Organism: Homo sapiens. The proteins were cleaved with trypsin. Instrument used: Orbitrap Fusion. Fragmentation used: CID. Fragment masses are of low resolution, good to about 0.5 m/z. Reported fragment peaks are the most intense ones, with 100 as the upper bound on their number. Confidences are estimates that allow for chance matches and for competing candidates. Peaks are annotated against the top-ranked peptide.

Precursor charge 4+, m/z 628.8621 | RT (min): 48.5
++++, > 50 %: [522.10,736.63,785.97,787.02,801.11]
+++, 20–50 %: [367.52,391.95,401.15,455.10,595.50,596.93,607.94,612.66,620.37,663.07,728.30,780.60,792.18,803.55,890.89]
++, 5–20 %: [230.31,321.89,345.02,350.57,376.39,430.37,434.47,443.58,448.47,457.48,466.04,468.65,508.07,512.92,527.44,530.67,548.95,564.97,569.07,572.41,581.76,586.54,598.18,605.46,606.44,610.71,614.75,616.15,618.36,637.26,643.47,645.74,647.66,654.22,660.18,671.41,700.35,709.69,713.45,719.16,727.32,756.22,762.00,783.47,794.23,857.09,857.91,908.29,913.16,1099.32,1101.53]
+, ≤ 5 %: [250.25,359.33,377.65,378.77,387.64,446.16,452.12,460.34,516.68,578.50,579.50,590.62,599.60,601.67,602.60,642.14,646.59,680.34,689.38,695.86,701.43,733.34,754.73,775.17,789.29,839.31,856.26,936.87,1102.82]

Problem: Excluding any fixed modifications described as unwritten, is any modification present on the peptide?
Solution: Yes. Modification entry: a TMT 6/10/11-plex tag on the N-terminus, a TMT 6/10/11-plex tag on K2, carbamidomethylation on C6, carbamidomethylation on C9, a TMT 6/10/11-plex tag on K12 and a TMT 6/10/11-plex tag on K13.

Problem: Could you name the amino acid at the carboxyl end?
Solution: The residue is lysine (K).

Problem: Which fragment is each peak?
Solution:
376.39	y1
367.52	y2^2
598.18	y6^2
727.32	y8^2
792.18	y9^2
913.16	y11^2
728.30	y12^3
466.04	b4^2
530.67	b5^2
610.71	b6^2
660.18	b7^2
709.69	b8^2
890.89	b11^2
671.41	b2-NH3
780.60	b9-H2O^2

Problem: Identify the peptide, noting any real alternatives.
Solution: [TMT6plex]-TK[TMT6plex]IEEC[Carbamidomethyl]VVC[Carbamidomethyl]SDK[TMT6plex]K[TMT6plex] (0.99)

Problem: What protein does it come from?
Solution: E3 ubiquitin-protein ligase MIB1 (MIB1, Q86YT6), residues 861 to 873.

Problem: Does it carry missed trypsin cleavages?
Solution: The missed-cleavage count is 2, with no cut after K2 and K12.